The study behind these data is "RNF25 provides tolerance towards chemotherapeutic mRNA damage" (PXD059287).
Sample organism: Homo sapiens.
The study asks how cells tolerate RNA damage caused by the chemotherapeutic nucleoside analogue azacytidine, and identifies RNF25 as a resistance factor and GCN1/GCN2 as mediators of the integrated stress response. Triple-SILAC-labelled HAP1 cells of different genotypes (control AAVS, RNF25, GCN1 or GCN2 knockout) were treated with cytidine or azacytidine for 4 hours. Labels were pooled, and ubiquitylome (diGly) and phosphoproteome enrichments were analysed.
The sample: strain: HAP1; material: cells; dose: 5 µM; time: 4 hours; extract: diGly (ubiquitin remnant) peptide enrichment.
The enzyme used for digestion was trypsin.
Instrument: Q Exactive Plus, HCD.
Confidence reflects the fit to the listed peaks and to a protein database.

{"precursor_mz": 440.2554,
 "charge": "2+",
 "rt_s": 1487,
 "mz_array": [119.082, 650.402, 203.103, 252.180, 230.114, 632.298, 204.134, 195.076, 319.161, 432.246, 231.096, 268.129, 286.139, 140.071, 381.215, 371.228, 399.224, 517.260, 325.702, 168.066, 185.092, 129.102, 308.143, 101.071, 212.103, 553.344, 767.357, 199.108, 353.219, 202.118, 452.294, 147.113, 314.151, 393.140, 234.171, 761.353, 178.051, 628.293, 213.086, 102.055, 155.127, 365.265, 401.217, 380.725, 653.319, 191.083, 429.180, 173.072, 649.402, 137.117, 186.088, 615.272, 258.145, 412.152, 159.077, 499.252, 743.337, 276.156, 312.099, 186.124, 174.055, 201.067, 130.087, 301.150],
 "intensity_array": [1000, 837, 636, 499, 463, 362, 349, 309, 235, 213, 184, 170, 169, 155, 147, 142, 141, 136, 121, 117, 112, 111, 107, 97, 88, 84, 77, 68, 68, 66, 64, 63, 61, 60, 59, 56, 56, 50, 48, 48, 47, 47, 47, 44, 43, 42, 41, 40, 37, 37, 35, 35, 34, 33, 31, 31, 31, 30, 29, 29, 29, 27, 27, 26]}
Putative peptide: TQPTSLPK[Label:13C(6)15N(2)]
ID confidence: almost certain
Runners-up: none found
Formula: C32[13C]6H66N8[15N]2O13 | Calculated mass: 878.4953 Da | Mass error: +1.1 ppm | Intensity explained: 37% | Protein: Microtubule-associated protein 4 (MAP4, P27816) | Species: Homo sapiens | Measured neutral mass: 878.496 Da
Annotated peaks:
- 650.402: y6
- 252.180: y2
- 230.114: b2
- 268.129: int. PTS-H2O
- 286.139: int. PTS
- 381.215: y7-NH3++
- 399.224: int. PTSL
- 325.702: y6++
- 101.071: immonium Q
- 212.103: b2-H2O
- 553.344: y5
- 202.118: a2
- 452.294: y4
- 234.171: y2-H2O
- 213.086: b2-NH3
- 155.127: y1
- 365.265: y3
- 380.725: y7-H2O++
- 137.117: y1-H2O